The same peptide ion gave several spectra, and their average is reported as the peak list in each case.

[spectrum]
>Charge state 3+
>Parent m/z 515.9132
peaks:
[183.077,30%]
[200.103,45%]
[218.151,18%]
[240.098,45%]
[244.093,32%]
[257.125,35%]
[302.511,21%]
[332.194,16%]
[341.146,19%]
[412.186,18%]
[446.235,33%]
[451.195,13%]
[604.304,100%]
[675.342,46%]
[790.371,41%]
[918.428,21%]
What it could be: {"AQQQTAGADASANNAK": "very strong"}
Modifications: none | Molecular formula: C60H100N22O26 | Theoretical neutral mass: 1544.7179 Da | Taxon: Escherichia coli | Stretches of unproven order: A1-Q2, Q3-A6, G7-A8, S11-A12, A15-K16
Ion assignments:
- b2-NH3, 183.08
- b2, 200.10
- y2, 218.15
- GAD internal, 244.09
- QQ internal, 257.13
- y3, 332.19
- y4, 446.24
- y6, 604.30
- y7, 675.34
- y8, 790.37
- y10, 918.43

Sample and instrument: Source organism: Escherichia coli. For these spectra the fragmentation method was HCD.